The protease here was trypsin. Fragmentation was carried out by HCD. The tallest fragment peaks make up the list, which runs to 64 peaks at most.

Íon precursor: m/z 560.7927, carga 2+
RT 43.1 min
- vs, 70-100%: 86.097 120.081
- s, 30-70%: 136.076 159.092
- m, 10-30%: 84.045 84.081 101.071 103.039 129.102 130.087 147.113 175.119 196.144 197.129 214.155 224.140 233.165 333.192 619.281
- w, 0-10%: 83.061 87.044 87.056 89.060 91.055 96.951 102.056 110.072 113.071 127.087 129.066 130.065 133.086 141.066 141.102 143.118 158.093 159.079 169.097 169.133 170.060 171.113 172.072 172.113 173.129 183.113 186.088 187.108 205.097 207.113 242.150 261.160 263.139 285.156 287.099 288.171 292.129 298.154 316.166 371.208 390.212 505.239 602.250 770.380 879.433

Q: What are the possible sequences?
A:
1. QLFINGDWK (99%)

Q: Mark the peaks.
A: immonium F (120.081), immonium L/I (86.097), immonium W (159.092), y2+ (333.192), immonium K-NH3 (84.081), y1-H2O+ (129.102), immonium Q-NH3 (84.045), a2+ (214.155), y1+ (147.113), internal LF-CO (233.165), b2-H2O+ (224.140), y5+ (619.281), a1+ (101.071), y1-NH3+ (130.087), y4+ (505.239), internal NGD (287.099), internal NG (172.072), internal ING (285.156), internal LF (261.160), b3-H2O+ (371.208), y2-NH3+ (316.166), b2+ (242.150), immonium N (87.056), y7+ (879.433), b7-H2O+ (770.380), y5-NH3+ (602.250)

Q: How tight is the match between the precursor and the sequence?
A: Theoretical m/z = 560.7929, thus error = -0.4 ppm.

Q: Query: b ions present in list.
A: b2.

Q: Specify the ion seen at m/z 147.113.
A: The peak at m/z 147.113 belongs to y1+, i.e. the last residue (K), charge 1+.